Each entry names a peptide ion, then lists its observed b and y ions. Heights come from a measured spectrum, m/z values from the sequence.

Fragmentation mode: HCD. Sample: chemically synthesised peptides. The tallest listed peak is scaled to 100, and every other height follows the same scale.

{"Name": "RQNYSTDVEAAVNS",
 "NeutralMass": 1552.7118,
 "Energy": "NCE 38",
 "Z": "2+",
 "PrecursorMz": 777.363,
 "masses": [220.0928,399.2099,433.1936,482.7278,547.2491,562.2732,649.3052,865.3799,964.4483,1093.4908,1164.5280,1235.5651,1334.6335],
 "heights": [15.6,7.3,11.8,6.9,8.1,11.3,7.7,100.0,36.9,32.0,15.7,22.1,6.9],
 "annotation": ["y2","b3","b7²⁺","b8²⁺","b9²⁺","b4","b5","b7","b8","b9","b10","b11","b12"]}

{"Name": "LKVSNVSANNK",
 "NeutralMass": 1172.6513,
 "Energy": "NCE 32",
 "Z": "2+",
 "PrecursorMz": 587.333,
 "masses": [147.1128,242.1863,261.1557,341.2547,375.1987,428.2867,446.2358,530.7909,533.2678,542.3297,632.3362,641.3981,746.3792,833.4112,932.4796,1027.5531,1060.5746],
 "heights": [10.3,46.0,7.6,24.5,7.3,2.5,9.1,44.0,30.9,3.0,11.5,6.1,14.3,65.9,100.0,3.6,1.8],
 "annotation": ["y1","b2","y2","b3","y3","b4","y4","y10²⁺","y5","b5","y6","b6","y7","y8","y9","b10","y10"]}

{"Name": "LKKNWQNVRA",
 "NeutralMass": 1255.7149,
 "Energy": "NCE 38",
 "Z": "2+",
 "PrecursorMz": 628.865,
 "masses": [246.1561,459.2674,508.2752,572.3227,587.3260,773.4053,887.4482,1015.5432],
 "heights": [16.1,13.0,26.1,16.1,19.8,54.8,100.0,86.1],
 "annotation": ["y2","y4","y8²⁺","y9²⁺","y5","y6","y7","y8"]}

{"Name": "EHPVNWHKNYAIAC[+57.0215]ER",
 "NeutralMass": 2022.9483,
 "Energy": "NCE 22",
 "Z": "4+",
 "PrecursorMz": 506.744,
 "masses": [175.1190,232.5997,267.1088,268.1183,304.1616,324.6603,360.1789,421.2084,435.8756,459.5547,464.1922,483.2348,497.2494,520.9284,535.2293,562.7795,571.7781,574.2719,577.2729,586.6229,631.3090,632.3091,648.3134,653.3098,688.8284,719.3505,724.3486,745.3704,780.8890,781.3701],
 "heights": [1.1,2.4,26.5,14.6,3.9,10.9,0.7,0.7,0.8,30.4,35.7,4.1,18.1,4.4,100.0,1.9,0.7,0.7,1.0,50.3,3.4,1.0,49.0,4.0,36.2,3.4,6.4,7.3,0.9,3.5],
 "annotation": ["y1","y3²⁺","b2","y4²⁺","y2","y5²⁺","y6²⁺","y10³⁺","b10³⁺","b11³⁺","y3","y11³⁺","b12³⁺","b13³⁺","y4","y9²⁺","b9²⁺","b14³⁺","b5","y14³⁺","y10²⁺","y15³⁺","y5","b10²⁺","b11²⁺","y6","y11²⁺","b12²⁺","b13²⁺","y12²⁺"]}